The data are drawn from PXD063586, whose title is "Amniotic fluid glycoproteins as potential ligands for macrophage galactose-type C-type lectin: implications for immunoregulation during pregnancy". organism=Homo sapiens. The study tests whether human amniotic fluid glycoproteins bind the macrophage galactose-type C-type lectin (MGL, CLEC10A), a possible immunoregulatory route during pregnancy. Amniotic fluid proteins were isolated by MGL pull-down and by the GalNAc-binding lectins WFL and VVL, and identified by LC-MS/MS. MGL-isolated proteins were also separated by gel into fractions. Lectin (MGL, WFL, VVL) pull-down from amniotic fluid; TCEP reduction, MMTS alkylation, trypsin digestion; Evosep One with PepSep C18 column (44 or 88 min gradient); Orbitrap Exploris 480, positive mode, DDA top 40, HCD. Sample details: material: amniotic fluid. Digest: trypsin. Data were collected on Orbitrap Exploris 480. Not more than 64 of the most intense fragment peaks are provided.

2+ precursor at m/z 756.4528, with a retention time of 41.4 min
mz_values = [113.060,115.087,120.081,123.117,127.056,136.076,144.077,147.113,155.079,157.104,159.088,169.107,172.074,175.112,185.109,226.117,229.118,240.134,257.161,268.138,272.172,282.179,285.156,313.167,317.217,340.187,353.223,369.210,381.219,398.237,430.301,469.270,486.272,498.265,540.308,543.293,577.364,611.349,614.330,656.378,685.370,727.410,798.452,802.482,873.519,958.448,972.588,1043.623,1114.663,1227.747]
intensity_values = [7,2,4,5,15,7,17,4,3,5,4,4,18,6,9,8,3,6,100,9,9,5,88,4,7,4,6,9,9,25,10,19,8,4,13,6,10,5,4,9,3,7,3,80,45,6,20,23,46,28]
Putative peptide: [Carbamidomethyl]-NLIAAVAPGAFLGLK
Chance of being right: 90%
Elemental formula: C71H118N18O18 | Share of listed intensity explained: 79% | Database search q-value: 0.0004 | Species: Homo sapiens | Neutral mass: 1510.891 Da | Order taken from the database: G9-A10, G13-L14
Explained peaks:
120.081: imm F
144.077: a1
147.113: y1
172.074: b1
226.117: APG internal
257.161: a2
285.156: b2
317.217: y3
353.223: y7(2+)
381.219: b3-NH3
398.237: b3
430.301: y4
469.270: b4
486.272: PGAFL internal
540.308: b5
543.293: PGAFLG internal
577.364: y5
802.482: y8
873.519: y9
972.588: y10
1043.623: y11
1114.663: y12
1227.747: y13